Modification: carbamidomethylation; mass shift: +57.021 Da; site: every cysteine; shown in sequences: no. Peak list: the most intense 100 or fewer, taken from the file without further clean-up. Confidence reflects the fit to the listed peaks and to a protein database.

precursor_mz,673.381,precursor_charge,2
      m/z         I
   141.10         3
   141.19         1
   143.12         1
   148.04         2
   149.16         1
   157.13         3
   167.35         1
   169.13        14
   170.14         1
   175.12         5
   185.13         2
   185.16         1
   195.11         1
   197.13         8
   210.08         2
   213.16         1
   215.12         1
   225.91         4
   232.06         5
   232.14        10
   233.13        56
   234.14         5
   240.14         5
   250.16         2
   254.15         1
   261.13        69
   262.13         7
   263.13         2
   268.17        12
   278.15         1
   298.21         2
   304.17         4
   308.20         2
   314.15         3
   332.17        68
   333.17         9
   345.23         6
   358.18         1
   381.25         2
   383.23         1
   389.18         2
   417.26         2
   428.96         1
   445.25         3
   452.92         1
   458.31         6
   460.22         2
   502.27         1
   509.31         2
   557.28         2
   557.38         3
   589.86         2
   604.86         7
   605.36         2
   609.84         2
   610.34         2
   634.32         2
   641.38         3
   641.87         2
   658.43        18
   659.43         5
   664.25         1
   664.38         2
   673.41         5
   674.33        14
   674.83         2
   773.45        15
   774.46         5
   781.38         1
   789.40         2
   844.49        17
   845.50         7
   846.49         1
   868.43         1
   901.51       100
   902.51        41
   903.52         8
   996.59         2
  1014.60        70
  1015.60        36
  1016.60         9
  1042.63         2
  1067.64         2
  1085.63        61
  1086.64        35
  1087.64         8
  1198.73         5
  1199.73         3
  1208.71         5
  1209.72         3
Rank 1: M(ox)LALGADTVLLGR
Conf.: confident, 99%
Chemical formula: C58H104N16O18S; Theoretical neutral mass: 1344.7435 Da; Stretches of unproven order: none
Marked peaks:
- y9+, 901.51
- y10+, 1014.60
- b2+, 261.13
- b3+, 332.17
- y11+, 1085.63
- a2+, 233.13
- y9+ isotope, 902.51
- y10+ isotope, 1015.60
- y11+ isotope, 1086.64
- y6+, 658.43
- y8+, 844.49
- y7+, 773.45
- b3-CH4SO+, 268.17
- y2+, 232.14
- b3+ isotope, 333.17
- y10+ 2nd isotope, 1016.60
- b2-CH4SO+, 197.13
- y9+ 2nd isotope, 903.52
- y11+ 2nd isotope, 1087.64
- b2+ isotope, 262.13
- y8+ isotope, 845.50
- y4+, 458.31
- y3+, 345.23
- a2+ isotope, 234.14
- y6+ isotope, 659.43
- y12+, 1198.73
- y7+ isotope, 774.46
- y1+, 175.12
- a3+, 304.17
- y12+ isotope, 1199.73
- precursor-CH4SO++, 641.38
- y5+, 557.38
- internal LA-CO, 157.13
- b4+, 445.25
- b3-H2O+, 314.15
- precursor-H2O++, 664.38
- internal LA, 185.13
- y10-H2O+, 996.59
- internal LAL, 298.21
- b4-CH4SO+, 381.25
- a4+, 417.26
- y11-H2O+, 1067.64
- b6-CH4SO+, 509.31
- y8+ 2nd isotope, 846.49
- y2-NH3+, 215.12
- b5+, 502.27
- internal VL-CO, 185.16
- internal VL, 213.16

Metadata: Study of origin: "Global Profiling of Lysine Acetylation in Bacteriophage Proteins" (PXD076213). Digestion of the proteins employed trypsin. Instrument and fragmentation method: Q Exactive HF, HCD.